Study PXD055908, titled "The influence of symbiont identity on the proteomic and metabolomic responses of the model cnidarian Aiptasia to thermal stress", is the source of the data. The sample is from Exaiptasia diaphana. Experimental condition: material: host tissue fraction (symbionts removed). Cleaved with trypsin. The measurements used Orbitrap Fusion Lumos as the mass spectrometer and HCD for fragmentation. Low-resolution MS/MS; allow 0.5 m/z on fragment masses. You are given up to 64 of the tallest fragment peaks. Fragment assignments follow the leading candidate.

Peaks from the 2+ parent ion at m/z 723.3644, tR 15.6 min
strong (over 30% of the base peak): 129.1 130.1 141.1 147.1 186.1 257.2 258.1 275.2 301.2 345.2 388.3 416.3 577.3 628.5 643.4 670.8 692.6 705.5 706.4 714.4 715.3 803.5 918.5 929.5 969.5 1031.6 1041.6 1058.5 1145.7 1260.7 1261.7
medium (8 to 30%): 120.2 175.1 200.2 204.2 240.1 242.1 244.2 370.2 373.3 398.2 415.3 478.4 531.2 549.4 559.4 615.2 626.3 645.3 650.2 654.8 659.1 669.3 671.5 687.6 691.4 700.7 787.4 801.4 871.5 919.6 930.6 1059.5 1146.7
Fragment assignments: y1-H2O 129.1; y1 147.1; b1 186.1; y2-H2O 257.2; y2 275.2; b2 301.2; y3-H2O 370.2; y3 388.3; b3-NH3 398.2; b3 415.3; b5-NH3 626.3; b5 643.4; y5 645.3; precursor-H2O²⁺ 714.4; b7 801.4; y7 803.5; y8 918.5; y8 iso1 919.6; b8 929.5; y9 1031.6; b9 1058.5; b9 iso1 1059.5; y10 1145.7; y10 iso1 1146.7; y11 1260.7; y11 iso1 1261.7
Match: [+57.0215]-KDNLDSAQEIQK - 85%
Modifications: carbamidomethylation on the N-terminus
Monoisotopic mass: 1444.7158 Da
Precursor mass error: -1.1 ppm
Bond coverage: 10 of 11
Species: Exaiptasia diaphana
Order not shown by the fragments: S6-A7